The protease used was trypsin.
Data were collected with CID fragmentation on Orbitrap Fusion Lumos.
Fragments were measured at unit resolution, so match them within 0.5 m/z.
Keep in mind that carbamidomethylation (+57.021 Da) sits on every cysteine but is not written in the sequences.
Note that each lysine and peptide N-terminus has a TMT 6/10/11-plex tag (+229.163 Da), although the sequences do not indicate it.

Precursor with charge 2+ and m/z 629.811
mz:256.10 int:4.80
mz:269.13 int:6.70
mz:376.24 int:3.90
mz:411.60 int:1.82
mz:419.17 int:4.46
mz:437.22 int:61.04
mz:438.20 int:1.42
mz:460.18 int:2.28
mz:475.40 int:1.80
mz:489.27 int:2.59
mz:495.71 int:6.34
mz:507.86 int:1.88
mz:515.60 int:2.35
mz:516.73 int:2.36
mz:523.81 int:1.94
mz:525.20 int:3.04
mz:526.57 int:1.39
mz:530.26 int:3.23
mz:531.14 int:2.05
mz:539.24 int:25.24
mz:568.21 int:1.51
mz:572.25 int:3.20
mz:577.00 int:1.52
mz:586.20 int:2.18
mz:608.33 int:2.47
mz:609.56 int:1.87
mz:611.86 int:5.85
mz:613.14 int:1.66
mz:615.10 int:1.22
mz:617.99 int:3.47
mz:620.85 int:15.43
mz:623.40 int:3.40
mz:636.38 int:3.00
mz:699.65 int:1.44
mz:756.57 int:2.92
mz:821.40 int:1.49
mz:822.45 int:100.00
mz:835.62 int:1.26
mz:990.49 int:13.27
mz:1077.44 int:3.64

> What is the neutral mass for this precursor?
1257.607 Da; that is (m/z − 1.00728) times 2.

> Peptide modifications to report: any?
No modifications to list.

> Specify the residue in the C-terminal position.
Tyrosine, symbol Y.

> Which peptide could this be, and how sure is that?
MQFWPASY - 99%

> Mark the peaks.
269.13 -> y2; 437.22 -> y4; 623.40 -> y5; 489.27 -> b2; 636.38 -> b3; 822.45 -> b4; 990.49 -> b6; 1077.44 -> b7; 419.17 -> y4-18; 608.33 -> a3; 620.85 -> parent-18(2+); 438.20 -> y4 M+1